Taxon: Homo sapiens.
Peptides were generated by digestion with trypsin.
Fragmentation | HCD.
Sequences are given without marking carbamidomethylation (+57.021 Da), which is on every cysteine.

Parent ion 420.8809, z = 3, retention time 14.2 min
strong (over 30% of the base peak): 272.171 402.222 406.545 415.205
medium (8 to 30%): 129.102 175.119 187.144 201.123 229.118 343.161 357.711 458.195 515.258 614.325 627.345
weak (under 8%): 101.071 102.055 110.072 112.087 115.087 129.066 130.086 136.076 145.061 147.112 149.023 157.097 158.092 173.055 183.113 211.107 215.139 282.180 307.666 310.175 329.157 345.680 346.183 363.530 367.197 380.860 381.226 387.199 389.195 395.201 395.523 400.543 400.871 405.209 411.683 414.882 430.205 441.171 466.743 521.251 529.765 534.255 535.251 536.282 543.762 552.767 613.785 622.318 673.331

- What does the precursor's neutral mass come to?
  1259.621 Da, obtained as 3 × (m/z − 1.00728).

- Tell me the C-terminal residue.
  That is arginine (R).

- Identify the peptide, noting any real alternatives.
  * (+43.01)-EREIRETER [confident, 99%]

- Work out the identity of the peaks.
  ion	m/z
Imm-E	102.055
Imm-R-17	112.087
a1	145.061
y1-17	158.092
b1	173.055
y1	175.119
b2	329.157
y5(2+)	345.680
y8(3+)	363.530
y3-18	387.199
y6(2+)	402.222
y3	405.209
p-18(3+)	414.882
p-17(3+)	415.205
a3	430.205
b3-17	441.171
b3	458.195
y7(2+)	466.743
y4	534.255
b8-17(2+)	535.251
y8-17(2+)	536.282
b8(2+)	543.762
y5-17	673.331